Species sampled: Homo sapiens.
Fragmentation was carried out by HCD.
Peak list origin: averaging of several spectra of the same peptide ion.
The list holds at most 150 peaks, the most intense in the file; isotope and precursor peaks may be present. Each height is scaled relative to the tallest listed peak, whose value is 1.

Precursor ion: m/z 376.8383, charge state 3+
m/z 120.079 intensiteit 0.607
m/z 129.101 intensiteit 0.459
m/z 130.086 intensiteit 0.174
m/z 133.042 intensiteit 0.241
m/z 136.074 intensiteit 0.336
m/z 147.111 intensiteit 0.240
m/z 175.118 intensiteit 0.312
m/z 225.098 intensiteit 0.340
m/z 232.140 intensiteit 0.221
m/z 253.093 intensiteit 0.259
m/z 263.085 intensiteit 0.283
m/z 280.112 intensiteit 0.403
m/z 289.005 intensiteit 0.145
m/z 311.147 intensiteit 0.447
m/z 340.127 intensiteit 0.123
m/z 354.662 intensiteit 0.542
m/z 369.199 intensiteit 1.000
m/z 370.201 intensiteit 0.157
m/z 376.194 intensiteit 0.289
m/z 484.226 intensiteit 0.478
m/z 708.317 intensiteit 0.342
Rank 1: C(cam)FLSHDHGR, confident, 99%
PTMs: carbamidomethylation on C1 | Elemental formula: C47H69N17O14S | Calculated mass: 1127.4931 Da | Share of listed intensity explained: 74% | From protein: Sialidase-2 (NEU2, Q9Y3R4) | Residues: 196-204 | Residues the ladder does not order: C1-L3
Peaks accounted for: 369.20 y3, 120.08 immonium F, 354.66 y6^2, 484.23 y4, 311.15 y5^2, 280.11 a2, 708.32 y6, 225.10 internal-SH, 175.12 y1, 253.09 internal-HD, 133.04 a1, 232.14 y2, 370.20 y3 iso1, 340.13 internal-SHD